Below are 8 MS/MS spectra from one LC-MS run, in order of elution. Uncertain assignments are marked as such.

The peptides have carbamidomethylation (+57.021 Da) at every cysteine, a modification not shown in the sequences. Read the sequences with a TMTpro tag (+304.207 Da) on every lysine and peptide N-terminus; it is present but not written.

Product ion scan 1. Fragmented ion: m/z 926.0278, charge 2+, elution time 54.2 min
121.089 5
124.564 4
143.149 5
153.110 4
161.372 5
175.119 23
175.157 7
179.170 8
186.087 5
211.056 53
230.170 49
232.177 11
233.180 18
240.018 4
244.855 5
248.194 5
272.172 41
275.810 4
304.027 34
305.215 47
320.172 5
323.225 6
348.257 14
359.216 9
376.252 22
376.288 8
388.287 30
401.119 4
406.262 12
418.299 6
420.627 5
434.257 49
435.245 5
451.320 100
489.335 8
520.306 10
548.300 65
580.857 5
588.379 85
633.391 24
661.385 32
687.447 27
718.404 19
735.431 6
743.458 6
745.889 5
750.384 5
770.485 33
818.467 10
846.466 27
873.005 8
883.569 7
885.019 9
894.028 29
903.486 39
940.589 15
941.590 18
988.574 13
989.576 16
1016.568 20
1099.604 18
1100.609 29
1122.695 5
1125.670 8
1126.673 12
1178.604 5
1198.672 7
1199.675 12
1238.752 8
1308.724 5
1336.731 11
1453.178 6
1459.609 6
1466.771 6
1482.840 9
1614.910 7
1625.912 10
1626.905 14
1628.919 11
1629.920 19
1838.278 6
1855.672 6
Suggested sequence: ENLGQGIM(+15.99)VHK with an M+1 precursor
Match probability: 99%
Molecular formula: C68[13C]14H138N18[15N]4O23S | Intensity explained: 55% | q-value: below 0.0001
Ions assigned: 451.320 -> y1, 588.379 -> y2, 548.300 -> b2, 434.257 -> b1, 305.215 -> whole tag, 903.486 -> b6, 770.485 -> y4-CH4SO, 661.385 -> b3, 1100.609 -> b8-CH4SO isotope, 687.447 -> y3, 846.466 -> b5, 633.391 -> a3, 1016.568 -> b7, 718.404 -> b4, 1099.604 -> b8-CH4SO, 941.590 -> y6-CH4SO isotope, 989.576 -> a7 isotope, 940.589 -> y6-CH4SO, 988.574 -> a7, 406.262 -> a1, 1199.675 -> b9-CH4SO isotope, 1126.673 -> y8-CH4SO isotope, 520.306 -> a2, 818.467 -> a5, 1125.670 -> y8-CH4SO, 1238.752 -> y9-CH4SO, 1198.672 -> b9-CH4SO, 883.569 -> y5-CH4SO

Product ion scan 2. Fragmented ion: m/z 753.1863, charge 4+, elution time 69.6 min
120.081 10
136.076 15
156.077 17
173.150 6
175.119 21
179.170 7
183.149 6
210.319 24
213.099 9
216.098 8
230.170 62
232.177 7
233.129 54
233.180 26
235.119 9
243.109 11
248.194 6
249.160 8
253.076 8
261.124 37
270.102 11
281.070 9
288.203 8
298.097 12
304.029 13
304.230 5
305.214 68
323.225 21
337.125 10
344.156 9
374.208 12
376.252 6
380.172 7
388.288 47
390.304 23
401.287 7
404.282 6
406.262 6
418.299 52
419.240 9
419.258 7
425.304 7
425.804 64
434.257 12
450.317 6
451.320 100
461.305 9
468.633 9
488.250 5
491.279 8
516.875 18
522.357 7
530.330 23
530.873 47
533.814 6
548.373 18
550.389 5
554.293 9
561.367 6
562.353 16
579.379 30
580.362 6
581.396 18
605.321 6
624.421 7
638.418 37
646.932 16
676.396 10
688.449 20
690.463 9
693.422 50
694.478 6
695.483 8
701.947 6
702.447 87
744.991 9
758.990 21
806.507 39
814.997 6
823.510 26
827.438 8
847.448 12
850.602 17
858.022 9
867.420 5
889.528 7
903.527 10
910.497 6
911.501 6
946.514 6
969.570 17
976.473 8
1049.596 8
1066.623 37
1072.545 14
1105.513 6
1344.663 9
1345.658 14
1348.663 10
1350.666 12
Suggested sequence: IKPITNQIECHPYLNQK with an M+1 precursor
Match probability: 99%
Molecular formula: C117[13C]21H225N29[15N]6O36S | Intensity explained: 58% | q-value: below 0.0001
Ions assigned: 451.320 -> y1, 702.447 -> b7²⁺, 305.214 -> whole tag, 425.804 -> b2²⁺, 233.129 -> internal PY-CO, 418.299 -> b1, 693.422 -> y3, 530.873 -> b4²⁺, 806.507 -> y4, 1066.623 -> y6, 638.418 -> b6²⁺, 261.124 -> internal PY, 579.379 -> y2, 823.510 -> b9²⁺, 390.304 -> a1, 758.990 -> b8²⁺, 581.396 -> b5²⁺, 850.602 -> b2, 969.570 -> y5, 562.353 -> y2-NH3, 136.076 -> immonium Y, 374.208 -> internal PYL, 298.097 -> internal CH, 270.102 -> internal CH-CO, 243.109 -> internal NQ, 676.396 -> y3-NH3, 903.527 -> b10²⁺, 344.156 -> internal TNQ, 554.293 -> internal PITNQ, 235.119 -> internal HP, 1049.596 -> y6-NH3, 216.098 -> internal TN, 522.357 -> b4-NH3²⁺, 561.367 -> y2-H2O, 814.997 -> b9-NH3²⁺, 533.814 -> y6²⁺, 488.250 -> internal PYLN

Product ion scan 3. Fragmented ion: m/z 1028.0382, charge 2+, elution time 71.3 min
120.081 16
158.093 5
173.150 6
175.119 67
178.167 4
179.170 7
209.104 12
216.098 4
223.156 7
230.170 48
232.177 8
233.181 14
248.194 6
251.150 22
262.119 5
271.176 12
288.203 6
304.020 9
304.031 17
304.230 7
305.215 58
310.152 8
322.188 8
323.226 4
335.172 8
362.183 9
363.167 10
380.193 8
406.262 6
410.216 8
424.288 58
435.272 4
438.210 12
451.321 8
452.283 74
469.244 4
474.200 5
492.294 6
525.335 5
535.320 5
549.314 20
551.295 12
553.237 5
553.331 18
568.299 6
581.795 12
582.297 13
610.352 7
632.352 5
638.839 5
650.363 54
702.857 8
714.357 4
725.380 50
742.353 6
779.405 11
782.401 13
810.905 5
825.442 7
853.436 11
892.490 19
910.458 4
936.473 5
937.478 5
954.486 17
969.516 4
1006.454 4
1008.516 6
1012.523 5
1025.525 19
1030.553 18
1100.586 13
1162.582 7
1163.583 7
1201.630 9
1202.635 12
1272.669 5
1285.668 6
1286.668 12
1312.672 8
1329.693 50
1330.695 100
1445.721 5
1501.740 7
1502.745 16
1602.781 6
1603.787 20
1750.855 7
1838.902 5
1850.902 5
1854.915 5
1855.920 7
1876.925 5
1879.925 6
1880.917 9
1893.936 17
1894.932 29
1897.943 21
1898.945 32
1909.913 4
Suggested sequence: FTGDGATAHLETGGFIR with an M+1 precursor
Match probability: 99%
Molecular formula: C85[13C]7H141N23[15N]2O28 | Intensity explained: 69% | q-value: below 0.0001
Ions assigned: 1330.695 -> y13 isotope, 452.283 -> b1, 175.119 -> y1, 424.288 -> a1, 305.215 -> whole tag, 650.363 -> y6, 1329.693 -> y13, 725.380 -> b4, 251.150 -> internal HL, 1603.787 -> y16 isotope, 549.314 -> y5, 1025.525 -> b8, 892.490 -> y8, 553.331 -> b2, 954.486 -> b7, 120.081 -> immonium F, 1502.745 -> y15 isotope, 1100.586 -> y10, 782.401 -> b5, 582.297 -> b9²⁺ isotope, 581.795 -> b9²⁺, 271.176 -> y2-NH3, 1202.635 -> y11 isotope, 209.104 -> internal AH, 779.405 -> y7, 853.436 -> b6, 363.167 -> internal TGGF, 1201.630 -> y11, 362.183 -> internal HLE-H2O, 322.188 -> internal AHL, 1312.672 -> y13-NH3, 702.857 -> b11²⁺, 380.193 -> internal HLE, 310.152 -> internal TAH, 223.156 -> internal HL-CO, 1163.583 -> b9 isotope, 825.442 -> a6, 610.352 -> b3, 1162.582 -> b9, 1501.740 -> y15, 288.203 -> y2, 1602.781 -> y16, 492.294 -> y4, 937.478 -> b7-H2O isotope, 1012.523 -> y9-NH3, 632.352 -> y6-H2O, 262.119 -> internal GGF, 158.093 -> y1-NH3, 1272.669 -> y12, 525.335 -> a2, 936.473 -> b7-H2O, 535.320 -> b2-H2O, 435.272 -> y3, 216.098 -> internal TGG

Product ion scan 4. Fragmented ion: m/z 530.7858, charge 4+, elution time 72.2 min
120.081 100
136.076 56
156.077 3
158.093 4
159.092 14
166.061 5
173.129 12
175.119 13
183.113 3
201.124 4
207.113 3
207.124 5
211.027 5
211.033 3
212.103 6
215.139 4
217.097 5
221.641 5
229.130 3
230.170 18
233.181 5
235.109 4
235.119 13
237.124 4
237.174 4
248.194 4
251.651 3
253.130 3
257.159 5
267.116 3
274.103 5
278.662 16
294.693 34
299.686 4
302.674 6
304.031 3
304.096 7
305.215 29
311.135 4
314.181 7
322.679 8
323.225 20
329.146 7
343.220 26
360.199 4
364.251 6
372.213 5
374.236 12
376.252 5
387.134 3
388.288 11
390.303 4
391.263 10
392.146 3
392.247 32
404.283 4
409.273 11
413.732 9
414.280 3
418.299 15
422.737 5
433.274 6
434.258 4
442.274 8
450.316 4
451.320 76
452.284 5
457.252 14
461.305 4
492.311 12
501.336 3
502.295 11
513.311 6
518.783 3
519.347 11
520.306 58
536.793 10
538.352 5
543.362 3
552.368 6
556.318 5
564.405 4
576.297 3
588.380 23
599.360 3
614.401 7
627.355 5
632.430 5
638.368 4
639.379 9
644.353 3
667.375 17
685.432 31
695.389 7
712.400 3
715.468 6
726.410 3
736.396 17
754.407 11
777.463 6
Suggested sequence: AHMVTLDYTVQVPGAGR with an M+1 precursor
Match probability: 40%
Lower-ranked matches: AHMVTLDYTVQ(+0.98)VPGAGR, probability 30%
Either deamidation, or the instrument picked a heavier isotope.
Ions assigned for the first candidate: 136.076 -> immonium Y, 305.215 -> whole tag, 278.662 -> y6²⁺, 457.252 -> y5, 175.119 -> y1, 536.793 -> b7²⁺, 413.732 -> b5-H2O²⁺, 322.679 -> b3²⁺, 513.311 -> b2, 257.159 -> b2²⁺, 556.318 -> y6, 422.737 -> b5²⁺, 372.213 -> b4²⁺, 376.252 -> b1, 158.093 -> y1-NH3, 360.199 -> y4, 644.353 -> b3, 229.130 -> y5²⁺

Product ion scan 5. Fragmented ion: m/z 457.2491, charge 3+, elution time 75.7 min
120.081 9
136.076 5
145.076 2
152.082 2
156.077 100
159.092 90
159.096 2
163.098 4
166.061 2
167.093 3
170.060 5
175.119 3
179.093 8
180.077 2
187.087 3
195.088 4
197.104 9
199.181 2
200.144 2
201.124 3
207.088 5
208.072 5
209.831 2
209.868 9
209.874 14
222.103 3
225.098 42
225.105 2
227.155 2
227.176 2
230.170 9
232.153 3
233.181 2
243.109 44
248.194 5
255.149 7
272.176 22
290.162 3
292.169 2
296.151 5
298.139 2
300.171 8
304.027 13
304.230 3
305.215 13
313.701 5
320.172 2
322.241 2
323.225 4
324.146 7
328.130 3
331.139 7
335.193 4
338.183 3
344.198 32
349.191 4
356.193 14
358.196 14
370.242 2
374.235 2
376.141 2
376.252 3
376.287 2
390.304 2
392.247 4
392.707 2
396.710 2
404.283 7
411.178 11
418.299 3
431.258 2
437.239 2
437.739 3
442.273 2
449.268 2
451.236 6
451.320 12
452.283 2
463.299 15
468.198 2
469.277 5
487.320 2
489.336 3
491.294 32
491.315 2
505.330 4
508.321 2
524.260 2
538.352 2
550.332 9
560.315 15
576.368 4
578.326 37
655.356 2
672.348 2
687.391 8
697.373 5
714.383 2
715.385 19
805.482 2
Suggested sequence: WSHWILSH
Match probability: 99%
Molecular formula: C60[13C]7H93N15[15N]2O14 | Intensity explained: 65% | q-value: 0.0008 | Peptide ends: one end was not made by the enzyme
Ions assigned: 156.077 -> y1, 159.092 -> immonium W, 243.109 -> y2, 225.098 -> y2-H2O, 578.326 -> b2, 491.294 -> b1, 272.176 -> internal WI-CO, 715.385 -> b3, 463.299 -> a1, 560.315 -> b2-H2O, 358.196 -> b3²⁺, 356.193 -> y3, 305.215 -> whole tag, 411.178 -> internal SHW, 550.332 -> a2, 687.391 -> a3, 300.171 -> internal WI, 324.146 -> internal HW, 451.236 -> b4²⁺, 469.277 -> y4, 697.373 -> b3-H2O, 296.151 -> internal HW-CO, 349.191 -> b3-H2O²⁺, 201.124 -> internal LS, 338.183 -> y3-H2O, 199.181 -> internal IL-CO, 524.260 -> internal SHWI, 396.710 -> y6²⁺, 227.176 -> internal IL, 655.356 -> y5

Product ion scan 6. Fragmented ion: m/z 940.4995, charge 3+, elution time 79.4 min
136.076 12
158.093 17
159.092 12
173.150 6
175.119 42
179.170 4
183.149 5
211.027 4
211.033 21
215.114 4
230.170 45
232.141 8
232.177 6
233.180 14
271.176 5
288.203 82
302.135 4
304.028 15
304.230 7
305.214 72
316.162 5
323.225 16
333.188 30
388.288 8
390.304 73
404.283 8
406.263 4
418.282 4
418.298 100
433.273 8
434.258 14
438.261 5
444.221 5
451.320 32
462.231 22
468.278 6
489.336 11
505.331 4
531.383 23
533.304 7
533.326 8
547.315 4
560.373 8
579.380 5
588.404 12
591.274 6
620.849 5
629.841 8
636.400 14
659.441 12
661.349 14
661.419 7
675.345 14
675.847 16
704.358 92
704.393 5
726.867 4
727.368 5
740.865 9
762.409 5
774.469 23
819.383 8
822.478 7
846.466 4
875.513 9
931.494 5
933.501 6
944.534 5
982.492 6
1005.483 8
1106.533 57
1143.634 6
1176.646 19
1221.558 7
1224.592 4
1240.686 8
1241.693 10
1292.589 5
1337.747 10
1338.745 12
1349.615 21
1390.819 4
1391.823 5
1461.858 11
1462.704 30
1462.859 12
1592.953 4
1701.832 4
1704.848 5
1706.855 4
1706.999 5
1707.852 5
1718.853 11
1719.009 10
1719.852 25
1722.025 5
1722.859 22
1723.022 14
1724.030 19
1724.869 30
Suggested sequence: YKECCMPPPLSLAETSAVR with an M+2 precursor
Match probability: 85%
Molecular formula: C110[13C]14H203N27[15N]4O36S3 | Intensity explained: 19% | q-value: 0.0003
Ions assigned: 305.214 -> whole tag, 175.119 -> y1, 1462.704 -> b6-H2O, 158.093 -> y1-NH3, 675.847 -> b5²⁺ isotope, 675.345 -> b5²⁺, 136.076 -> immonium Y, 1338.745 -> y13 isotope, 1241.693 -> y12 isotope, 1337.747 -> y13, 740.865 -> b6²⁺, 1240.686 -> y12, 533.304 -> y5, 933.501 -> y9, 1143.634 -> y11, 468.278 -> b1, 620.849 -> y12²⁺, 846.466 -> y8

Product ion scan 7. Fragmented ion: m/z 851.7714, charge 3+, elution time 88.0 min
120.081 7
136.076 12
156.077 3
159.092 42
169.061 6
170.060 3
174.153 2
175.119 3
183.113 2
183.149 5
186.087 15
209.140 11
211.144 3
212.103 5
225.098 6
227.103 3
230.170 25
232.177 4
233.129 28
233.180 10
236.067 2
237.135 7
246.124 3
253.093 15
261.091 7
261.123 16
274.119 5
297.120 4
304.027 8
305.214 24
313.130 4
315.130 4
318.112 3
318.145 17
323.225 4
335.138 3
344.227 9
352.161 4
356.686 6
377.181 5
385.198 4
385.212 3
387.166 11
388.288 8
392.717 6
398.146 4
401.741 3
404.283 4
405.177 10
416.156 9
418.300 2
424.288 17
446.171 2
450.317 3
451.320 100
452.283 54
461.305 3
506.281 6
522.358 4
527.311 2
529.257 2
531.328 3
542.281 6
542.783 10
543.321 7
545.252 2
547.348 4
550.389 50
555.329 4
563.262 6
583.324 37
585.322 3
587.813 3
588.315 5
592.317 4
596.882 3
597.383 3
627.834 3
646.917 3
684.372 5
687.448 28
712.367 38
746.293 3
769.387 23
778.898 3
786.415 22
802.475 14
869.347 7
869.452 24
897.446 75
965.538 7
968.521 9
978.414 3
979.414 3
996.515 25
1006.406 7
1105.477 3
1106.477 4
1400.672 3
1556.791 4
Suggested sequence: FMEGQVPYGSWYDHVK with an M+2 precursor
Match probability: 99%
Molecular formula: C107[13C]14H173N23[15N]4O31S | Intensity explained: 73% | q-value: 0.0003
Ions assigned: 451.320 -> y1, 897.446 -> b5, 452.283 -> b1, 550.389 -> y2, 159.092 -> immonium W, 712.367 -> b3, 583.324 -> b2, 687.448 -> y3, 233.129 -> internal PY-CO, 996.515 -> b6, 305.214 -> whole tag, 869.452 -> a5, 769.387 -> b4, 318.145 -> internal PYG, 424.288 -> a1, 261.123 -> internal PY, 253.093 -> internal DH, 186.087 -> internal GQ, 802.475 -> y4, 136.076 -> immonium Y, 209.140 -> internal HV-CO, 405.177 -> internal PYGS, 344.227 -> y3²⁺, 416.156 -> internal YDH, 968.521 -> a6, 261.091 -> internal ME, 965.538 -> y5, 237.135 -> internal HV, 120.081 -> immonium F, 225.098 -> internal DH-CO, 684.372 -> a3, 274.119 -> internal SW, 555.329 -> a2, 352.161 -> internal DHV, 297.120 -> internal EGQ-H2O, 315.130 -> internal EGQ, 401.741 -> y4²⁺, 318.112 -> internal MEG, 246.124 -> internal SW-CO, 1400.672 -> b10, 446.171 -> internal MEGQ

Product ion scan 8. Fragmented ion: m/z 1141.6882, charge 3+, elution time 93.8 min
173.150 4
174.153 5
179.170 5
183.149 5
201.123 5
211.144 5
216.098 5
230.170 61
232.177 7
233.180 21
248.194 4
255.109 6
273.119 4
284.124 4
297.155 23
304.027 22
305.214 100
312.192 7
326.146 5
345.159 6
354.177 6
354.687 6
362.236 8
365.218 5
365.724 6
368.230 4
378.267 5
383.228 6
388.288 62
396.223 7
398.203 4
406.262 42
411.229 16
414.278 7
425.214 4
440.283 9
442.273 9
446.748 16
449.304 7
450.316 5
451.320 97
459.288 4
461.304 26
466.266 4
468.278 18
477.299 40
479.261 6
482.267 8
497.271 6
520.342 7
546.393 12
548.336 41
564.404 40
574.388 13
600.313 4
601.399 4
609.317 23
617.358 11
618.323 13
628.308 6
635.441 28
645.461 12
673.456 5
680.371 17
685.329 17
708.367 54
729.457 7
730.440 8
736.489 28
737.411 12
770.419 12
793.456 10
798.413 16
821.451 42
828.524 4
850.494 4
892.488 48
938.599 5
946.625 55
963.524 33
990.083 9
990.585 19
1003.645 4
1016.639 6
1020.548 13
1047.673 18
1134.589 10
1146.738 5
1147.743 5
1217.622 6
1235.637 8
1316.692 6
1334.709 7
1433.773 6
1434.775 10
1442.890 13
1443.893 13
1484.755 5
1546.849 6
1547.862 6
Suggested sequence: TAACLAAGNTVVIKPAQVTPLTALK with an M+2 precursor
Match probability: 99%
Molecular formula: C135[13C]21H269N33[15N]6O42S | Intensity explained: 65% | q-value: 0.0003
Ions assigned: 305.214 -> whole tag, 451.320 -> y1, 946.625 -> y6, 708.367 -> b4, 892.488 -> b6, 406.262 -> b1, 821.451 -> b5, 548.336 -> b3, 564.404 -> y2, 477.299 -> b2, 963.524 -> b7, 635.441 -> y3, 736.489 -> y4, 297.155 -> internal PAQ, 990.585 -> b14²⁺ isotope, 1047.673 -> y7, 680.371 -> a4, 1020.548 -> b8, 1443.893 -> y11 isotope, 1442.890 -> y11, 645.461 -> internal VIK, 546.393 -> y2-H2O, 1434.775 -> b12 isotope, 1134.589 -> b9, 793.456 -> a5, 990.083 -> b14²⁺, 1235.637 -> b10, 1334.709 -> b11, 312.192 -> internal TPL, 729.457 -> internal KPAQ, 449.304 -> a2, 520.342 -> a3, 396.223 -> internal PAQV, 1433.773 -> b12, 383.228 -> internal PLTA, 1547.862 -> b13 isotope, 497.271 -> internal PAQVT, 255.109 -> internal GNT-H2O, 1217.622 -> b10-H2O, 1316.692 -> b11-H2O, 345.159 -> internal ACL, 1546.849 -> b13, 378.267 -> a1, 211.144 -> internal PL, 1147.743 -> y8 isotope, 216.098 -> internal NT, 201.123 -> internal TV, 183.149 -> internal PL-CO, 1146.738 -> y8, 459.288 -> b2-H2O, 601.399 -> internal KPA, 273.119 -> internal GNT

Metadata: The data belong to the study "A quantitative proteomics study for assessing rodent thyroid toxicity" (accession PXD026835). Source organism: Rattus norvegicus. Sample conditions: strain: Wistar (RjHan:WI), male; material: liver; fraction: 1. Digested with trypsin. Mass spectrometer Q Exactive HF, fragmentation HCD.